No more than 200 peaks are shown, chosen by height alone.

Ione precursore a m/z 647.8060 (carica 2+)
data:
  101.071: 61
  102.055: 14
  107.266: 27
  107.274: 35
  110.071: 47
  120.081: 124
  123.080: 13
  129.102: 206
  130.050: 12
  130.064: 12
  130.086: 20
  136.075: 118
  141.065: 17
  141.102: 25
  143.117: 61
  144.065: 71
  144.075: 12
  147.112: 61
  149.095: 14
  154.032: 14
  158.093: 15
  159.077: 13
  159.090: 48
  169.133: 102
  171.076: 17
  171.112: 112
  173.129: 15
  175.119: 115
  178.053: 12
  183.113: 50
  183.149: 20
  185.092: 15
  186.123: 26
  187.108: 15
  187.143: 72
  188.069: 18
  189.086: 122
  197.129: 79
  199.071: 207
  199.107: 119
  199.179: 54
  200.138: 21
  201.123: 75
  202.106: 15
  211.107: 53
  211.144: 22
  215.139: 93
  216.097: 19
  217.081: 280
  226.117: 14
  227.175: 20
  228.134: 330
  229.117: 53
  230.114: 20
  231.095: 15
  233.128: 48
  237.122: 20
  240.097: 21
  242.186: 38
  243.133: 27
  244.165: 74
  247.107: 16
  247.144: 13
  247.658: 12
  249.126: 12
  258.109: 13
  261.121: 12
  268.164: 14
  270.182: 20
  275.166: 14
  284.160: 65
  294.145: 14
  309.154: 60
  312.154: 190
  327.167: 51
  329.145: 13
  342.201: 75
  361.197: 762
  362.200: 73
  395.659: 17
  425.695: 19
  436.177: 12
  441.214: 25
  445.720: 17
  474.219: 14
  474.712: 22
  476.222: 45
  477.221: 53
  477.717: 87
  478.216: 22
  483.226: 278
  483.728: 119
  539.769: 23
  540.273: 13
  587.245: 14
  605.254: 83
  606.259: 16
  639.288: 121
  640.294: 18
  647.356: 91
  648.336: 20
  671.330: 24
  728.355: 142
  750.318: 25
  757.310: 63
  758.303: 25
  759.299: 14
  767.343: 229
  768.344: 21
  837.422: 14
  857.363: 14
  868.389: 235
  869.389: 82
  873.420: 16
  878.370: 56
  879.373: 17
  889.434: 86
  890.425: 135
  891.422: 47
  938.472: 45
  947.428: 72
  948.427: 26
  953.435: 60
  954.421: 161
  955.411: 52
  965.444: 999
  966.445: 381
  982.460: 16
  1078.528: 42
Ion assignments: 175.119: y1 | 361.197: y2 | 476.222: y3 | 639.288: y4 | 767.343: y5 | 868.389: y6 | 965.444: y7 | 483.226: y7^2 | 1078.528: y8 | 539.769: y8^2 | 217.081: b2 | 158.093: y1-NH3 | 750.318: y5-NH3 | 425.695: y6-H2O^2 | 947.428: y7-H2O | 474.219: y7-H2O^2 | 474.712: y7-NH3^2 | 199.071: b2-H2O | 312.154: b3-H2O | 189.086: a2 | 171.112: int. PT-CO | 183.149: int. LP-CO | 187.143: int. TL-CO | 197.129: int. TL-H2O | 199.107: int. PT | 211.144: int. LP | 215.139: int. TL | 230.114: int. TQ | 309.154: int. PTQ-H2O | 327.167: int. PTQ | 605.254: int. PTQYD | 101.071: imm Q | 136.075: imm Y | 159.090: imm W | 362.200: y2 iso1 | 483.728: y7^2 iso1 | 540.273: y8^2 iso1 | 606.259: int. PTQYD iso1 | 640.294: y4 iso1 | 768.344: y5 iso1 | 869.389: y6 iso1 | 948.427: y7-H2O iso1 | 966.445: y7 iso1
ID: DTLPTQYDWR [99%]
Elemental formula: C58H83N15O19
Explained intensity: 61%
Bond coverage: 8 of 9
Precursor neutral mass: 1293.597 Da
Cleavage: one end was not made by the enzyme
Order taken from the database: D1-T2

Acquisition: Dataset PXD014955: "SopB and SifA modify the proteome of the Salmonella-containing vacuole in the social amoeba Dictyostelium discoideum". The study's record names Dictyostelium discoideum and Salmonella enterica subsp. enterica serovar Typhimurium str. 14028S. Sample conditions: fraction: gel slice 7. The peptides result from digestion with trypsin. Fragmentation was carried out by HCD, with Q Exactive as the instrument.